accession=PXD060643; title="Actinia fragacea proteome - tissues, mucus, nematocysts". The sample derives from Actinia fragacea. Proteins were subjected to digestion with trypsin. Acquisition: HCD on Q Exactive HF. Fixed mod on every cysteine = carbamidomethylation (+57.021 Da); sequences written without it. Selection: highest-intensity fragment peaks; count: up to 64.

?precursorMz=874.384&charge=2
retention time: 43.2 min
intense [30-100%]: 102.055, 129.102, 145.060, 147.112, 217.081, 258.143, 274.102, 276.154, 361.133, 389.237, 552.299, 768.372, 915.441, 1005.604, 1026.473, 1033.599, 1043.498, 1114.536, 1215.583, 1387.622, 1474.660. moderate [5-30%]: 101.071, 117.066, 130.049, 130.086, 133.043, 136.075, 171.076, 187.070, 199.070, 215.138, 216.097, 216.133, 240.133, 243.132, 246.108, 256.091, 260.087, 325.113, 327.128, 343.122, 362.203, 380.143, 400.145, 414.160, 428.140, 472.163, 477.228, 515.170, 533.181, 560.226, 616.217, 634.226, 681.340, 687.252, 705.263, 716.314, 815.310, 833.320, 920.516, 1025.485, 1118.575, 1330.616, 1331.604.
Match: SGESGDTAQFSEYIEK (confidence 99%)
Share of listed intensity explained: 82%
Bond coverage: 14 of 15
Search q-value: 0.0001
Peak labels:
101.071,imm Q
102.055,imm E
117.066,a2
129.102,y1-H2O
130.086,y1-NH3
136.075,imm Y
145.060,b2
147.112,y1
187.070,internal GE
199.070,internal ES-H2O
215.138,internal IE-CO
217.081,internal ES
243.132,internal IE
246.108,a3
256.091,b3-H2O
258.143,y2-H2O
260.087,internal SGD
274.102,b3
276.154,y2
343.122,b4-H2O
361.133,b4
380.143,internal SEY
389.237,y3
400.145,b5-H2O
515.170,b6-H2O
533.181,b6
552.299,y4
616.217,b7-H2O
634.226,b7
681.340,y5
687.252,b8-H2O
705.263,b8
768.372,y6
815.310,b9-H2O
833.320,b9
915.441,y7
1025.485,y8-H2O
1026.473,y8-NH3
1043.498,y8
1114.536,y9
1215.583,y10
1330.616,y11
1387.622,y12
1474.660,y13